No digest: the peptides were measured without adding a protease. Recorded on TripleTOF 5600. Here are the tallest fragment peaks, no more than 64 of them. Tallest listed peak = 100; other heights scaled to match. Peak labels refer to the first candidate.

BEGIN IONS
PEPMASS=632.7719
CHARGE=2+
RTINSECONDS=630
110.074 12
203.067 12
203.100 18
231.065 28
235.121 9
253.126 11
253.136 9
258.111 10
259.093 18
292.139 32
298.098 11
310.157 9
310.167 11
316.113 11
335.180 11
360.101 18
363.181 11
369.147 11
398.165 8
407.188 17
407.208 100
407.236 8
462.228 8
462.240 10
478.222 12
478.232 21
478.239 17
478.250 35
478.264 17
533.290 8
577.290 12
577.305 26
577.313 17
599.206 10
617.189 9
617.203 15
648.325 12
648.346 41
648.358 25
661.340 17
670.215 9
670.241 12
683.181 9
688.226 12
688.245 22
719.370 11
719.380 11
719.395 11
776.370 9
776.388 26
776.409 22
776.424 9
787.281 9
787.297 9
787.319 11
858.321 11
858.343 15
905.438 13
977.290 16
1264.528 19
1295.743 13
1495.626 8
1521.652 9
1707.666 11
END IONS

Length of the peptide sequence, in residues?
Residues: 13.

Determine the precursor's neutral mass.
It comes to 1263.529 Da, via (m/z − 1.00728) × 2.

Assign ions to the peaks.
* 110.07 = immonium H
* 203.07 = a2
* 231.07 = b2
* 235.12 = y2-H2O
* 253.13 = y2
* 258.11 = int EGA
* 292.14 = y3-H2O
* 298.10 = int EEG-H2O
* 310.16 = y3
* 316.11 = int EEG
* 360.10 = b3
* 363.18 = int APGH
* 407.21 = y4
* 478.24 = y5
* 577.31 = y6
* 599.21 = b6-H2O
* 617.20 = b6
* 648.35 = y7
* 670.24 = b7-H2O
* 688.25 = b7
* 719.38 = y8
* 776.41 = y9
* 787.32 = b8
* 858.34 = b9
* 905.44 = y10
* 1264.53 = parent

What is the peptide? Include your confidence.
DDEEGAAVAPGHP
Reliability: very strong, 99%